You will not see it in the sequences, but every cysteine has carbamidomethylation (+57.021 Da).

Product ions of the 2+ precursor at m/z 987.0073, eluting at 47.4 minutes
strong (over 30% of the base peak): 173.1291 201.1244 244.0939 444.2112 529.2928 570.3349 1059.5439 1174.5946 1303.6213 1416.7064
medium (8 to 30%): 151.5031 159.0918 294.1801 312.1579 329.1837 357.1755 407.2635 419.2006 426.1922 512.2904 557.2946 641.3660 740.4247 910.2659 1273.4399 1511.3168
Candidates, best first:
#1 TVQDIIEDGFDVAYIFK 0.90
Calculated monoisotopic mass: 1971.9830 Da | Error: +8.7 ppm | Matched intensity: 81% | Cleavages seen: 12 of 16 | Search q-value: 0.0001 | Measured neutral mass: 1972.000 Da
Marked peaks: a_2 = 173.1291; b_2 = 201.1244; int. QD = 244.0939; y_2 = 294.1801; b_3-NH3 = 312.1579; b_3 = 329.1837; int. QDI = 357.1755; y_3 = 407.2635; b_4-H2O = 426.1922; b_4 = 444.2112; b_5 = 557.2946; y_4 = 570.3349; y_5 = 641.3660; y_6 = 740.4247; y_9 = 1059.5439; y_10 = 1174.5946; y_11 = 1303.6213; y_12 = 1416.7064

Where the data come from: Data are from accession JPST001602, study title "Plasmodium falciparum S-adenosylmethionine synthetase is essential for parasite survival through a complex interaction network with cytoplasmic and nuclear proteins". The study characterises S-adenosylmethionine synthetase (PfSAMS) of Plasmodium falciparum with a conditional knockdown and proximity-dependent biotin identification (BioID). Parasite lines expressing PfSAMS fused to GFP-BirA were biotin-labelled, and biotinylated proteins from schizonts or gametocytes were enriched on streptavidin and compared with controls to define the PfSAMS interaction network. Sample conditions: organism: Plasmodium falciparum; strain: NF54; extract: streptavidin pull-down of biotinylated proteins; method: nanoLC-MS/MS Orbitrap Exploris 480 DDA positive mode. For digestion, trypsin was used. The peptide ions were fragmented by HCD.